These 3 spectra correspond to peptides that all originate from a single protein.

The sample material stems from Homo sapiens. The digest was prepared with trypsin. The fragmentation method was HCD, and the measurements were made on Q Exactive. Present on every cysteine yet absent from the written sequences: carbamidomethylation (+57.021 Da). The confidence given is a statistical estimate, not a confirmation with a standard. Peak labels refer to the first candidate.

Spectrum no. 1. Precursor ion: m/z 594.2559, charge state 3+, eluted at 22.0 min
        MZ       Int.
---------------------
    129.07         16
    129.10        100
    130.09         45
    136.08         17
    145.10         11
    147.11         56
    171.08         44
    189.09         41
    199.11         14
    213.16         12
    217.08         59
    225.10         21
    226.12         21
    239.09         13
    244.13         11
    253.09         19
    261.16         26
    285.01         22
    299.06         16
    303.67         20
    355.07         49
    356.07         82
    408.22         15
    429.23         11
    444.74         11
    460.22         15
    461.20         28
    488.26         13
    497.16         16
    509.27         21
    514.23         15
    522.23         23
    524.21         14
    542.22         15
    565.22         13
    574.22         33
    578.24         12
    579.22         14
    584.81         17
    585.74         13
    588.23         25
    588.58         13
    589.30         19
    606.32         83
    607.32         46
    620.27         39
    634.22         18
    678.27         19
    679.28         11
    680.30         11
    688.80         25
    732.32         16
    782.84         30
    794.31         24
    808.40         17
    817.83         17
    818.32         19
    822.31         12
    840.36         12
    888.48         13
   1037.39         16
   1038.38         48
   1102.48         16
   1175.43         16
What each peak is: y1 = 147.11, y2 = 261.16, y3 = 408.22, y4 = 509.27, y5 = 606.32, y5^2 = 303.67, y9 = 1102.48, y10^2 = 620.27, y11^2 = 688.80, y12^2 = 732.32, y13^2 = 782.84, y13^3 = 522.23, y14^2 = 840.36, b2 = 217.08, b5 = 542.22, b6 = 679.28, b7 = 794.31, b9 = 1038.38, b10 = 1175.43, b14^2 = 817.83, y1-H2O = 129.10, y1-NH3 = 130.09, y2-NH3 = 244.13, b5-H2O = 524.21, b12-H2O^2 = 678.27, a2 = 189.09, a5 = 514.23, p-NH3^3 = 588.58, internal PT = 199.11, internal SH = 225.10, internal HD = 253.09, internal PTFN = 460.22, internal HDQ[+0.9840]D = 497.16, b14^2 iso1 = 818.32
Sequence: TDTSHHDQ[+0.9840]DHPTFNK
Assignment confidence: 95%

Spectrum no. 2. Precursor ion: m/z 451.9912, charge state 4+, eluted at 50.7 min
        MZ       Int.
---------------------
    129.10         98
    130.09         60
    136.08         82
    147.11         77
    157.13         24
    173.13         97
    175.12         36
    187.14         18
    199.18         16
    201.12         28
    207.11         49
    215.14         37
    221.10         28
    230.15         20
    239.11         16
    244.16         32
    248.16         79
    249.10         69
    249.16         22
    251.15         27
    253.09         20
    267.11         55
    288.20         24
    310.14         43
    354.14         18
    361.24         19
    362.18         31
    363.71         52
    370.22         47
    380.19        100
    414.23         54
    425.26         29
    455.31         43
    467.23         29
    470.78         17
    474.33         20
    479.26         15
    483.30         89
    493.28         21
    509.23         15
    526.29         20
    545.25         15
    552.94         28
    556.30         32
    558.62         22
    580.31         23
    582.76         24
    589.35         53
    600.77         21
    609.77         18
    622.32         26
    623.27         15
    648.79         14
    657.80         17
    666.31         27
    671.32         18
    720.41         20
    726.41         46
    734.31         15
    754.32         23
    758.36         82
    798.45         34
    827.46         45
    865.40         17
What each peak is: y1 = 147.11, y2 = 248.16, y3 = 361.24, y4 = 474.33, y5 = 589.35, y6 = 726.41, y6^2 = 363.71, y7 = 827.46, y7^2 = 414.23, y8^2 = 470.78, b3 = 380.19, b4 = 493.28, b5 = 622.32, b7 = 865.40, b11^2 = 666.31, y1-H2O = 129.10, y1-NH3 = 130.09, y2-H2O = 230.15, y9-H2O^2 = 526.29, b3-H2O = 362.18, b11-NH3^2 = 657.80, a2 = 215.14, internal THD = 354.14, internal LTHD = 467.23, internal HDII = 479.26, internal Q[+0.9840]HLE = 509.23
Sequence: LQ[+0.9840]HLENELTHDIITK
Assignment confidence: 95%

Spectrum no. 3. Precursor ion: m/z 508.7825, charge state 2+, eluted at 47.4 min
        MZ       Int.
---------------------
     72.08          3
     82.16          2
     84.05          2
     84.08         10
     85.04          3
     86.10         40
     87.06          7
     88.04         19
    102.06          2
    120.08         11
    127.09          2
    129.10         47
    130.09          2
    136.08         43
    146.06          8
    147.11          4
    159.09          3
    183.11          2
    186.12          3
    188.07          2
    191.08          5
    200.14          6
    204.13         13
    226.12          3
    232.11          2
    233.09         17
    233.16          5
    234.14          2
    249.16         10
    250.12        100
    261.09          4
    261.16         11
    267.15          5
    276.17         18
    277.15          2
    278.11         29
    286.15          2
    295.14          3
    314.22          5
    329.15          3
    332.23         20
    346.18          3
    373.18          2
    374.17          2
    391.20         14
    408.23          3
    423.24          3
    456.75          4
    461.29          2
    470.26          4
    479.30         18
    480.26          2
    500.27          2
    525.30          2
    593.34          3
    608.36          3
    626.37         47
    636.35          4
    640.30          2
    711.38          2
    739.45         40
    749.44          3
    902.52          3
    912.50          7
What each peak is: y1 = 147.11, y2 = 204.13, y3 = 332.23, y4 = 479.30, y5 = 626.37, y6 = 739.45, y7 = 902.52, b2 = 278.11, b3 = 391.20, y1-H2O = 129.10, y1-NH3 = 130.09, y2-H2O = 186.12, y3-H2O = 314.22, y4-H2O = 461.29, b2-NH3 = 261.09, b3-H2O = 373.18, b3-NH3 = 374.17, a1 = 87.06, a2 = 250.12, p-NH3^2 = 500.27, internal IF-CO = 233.16, internal IF = 261.16, internal FF-CO = 267.15, internal FK = 276.17, internal FF = 295.14, internal IFF = 408.23, internal FFK = 423.24, internal FFKG = 480.26, Imm-K-NH3 = 84.08, Imm-L/I = 86.10, Imm-F = 120.08, Imm-Y = 136.08
Sequence: NYIFFKGK
Assignment confidence: 99%

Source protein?
Alpha-1-antitrypsin (SERPINA1, P01009).

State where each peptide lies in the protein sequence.
TDTSHHDQDHPTFNK (35-49), NYIFFKGK (210-217), LQHLENELTHDIITK (284-298).

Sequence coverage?
Of 418 residues, they cover 38 (9%).